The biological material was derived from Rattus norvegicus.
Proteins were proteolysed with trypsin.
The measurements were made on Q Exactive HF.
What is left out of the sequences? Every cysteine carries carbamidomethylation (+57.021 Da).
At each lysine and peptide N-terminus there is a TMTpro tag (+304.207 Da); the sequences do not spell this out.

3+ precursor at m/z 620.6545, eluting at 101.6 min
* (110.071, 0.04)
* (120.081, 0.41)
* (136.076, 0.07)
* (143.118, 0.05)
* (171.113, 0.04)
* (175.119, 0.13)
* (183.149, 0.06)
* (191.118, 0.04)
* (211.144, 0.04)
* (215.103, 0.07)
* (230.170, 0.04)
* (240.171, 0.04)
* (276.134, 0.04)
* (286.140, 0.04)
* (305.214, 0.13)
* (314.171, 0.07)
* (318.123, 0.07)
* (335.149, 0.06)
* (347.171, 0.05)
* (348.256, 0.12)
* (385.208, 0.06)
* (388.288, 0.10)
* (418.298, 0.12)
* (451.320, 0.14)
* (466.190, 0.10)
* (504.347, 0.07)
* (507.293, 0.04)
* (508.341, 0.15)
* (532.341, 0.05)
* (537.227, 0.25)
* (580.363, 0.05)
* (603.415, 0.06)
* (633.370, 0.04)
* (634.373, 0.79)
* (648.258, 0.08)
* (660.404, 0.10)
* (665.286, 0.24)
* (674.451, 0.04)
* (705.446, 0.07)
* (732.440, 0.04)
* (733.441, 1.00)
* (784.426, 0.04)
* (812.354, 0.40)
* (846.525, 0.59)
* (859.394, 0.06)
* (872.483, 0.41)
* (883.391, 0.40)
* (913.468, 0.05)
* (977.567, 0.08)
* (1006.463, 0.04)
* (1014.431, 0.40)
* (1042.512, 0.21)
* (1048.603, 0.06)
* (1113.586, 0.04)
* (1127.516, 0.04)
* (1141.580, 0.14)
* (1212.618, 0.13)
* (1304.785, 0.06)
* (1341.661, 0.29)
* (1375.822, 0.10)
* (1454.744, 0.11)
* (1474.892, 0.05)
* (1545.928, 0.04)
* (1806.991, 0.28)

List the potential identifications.
ITDVIMAFQAMCR - firm

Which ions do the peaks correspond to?
733.441 b4
634.373 b3
846.525 b5
120.081 immonium F
1014.431 y8
883.391 y7
812.354 y6
537.227 y4
665.286 y5
175.119 y1
305.214 whole tag
418.298 b1
466.190 y3
648.258 y5-NH3
977.567 b6
318.123 y2-NH3
215.103 int DV
705.446 a4
335.149 y2
1048.603 b7
347.171 int AFQ
276.134 int FQ
1127.516 y9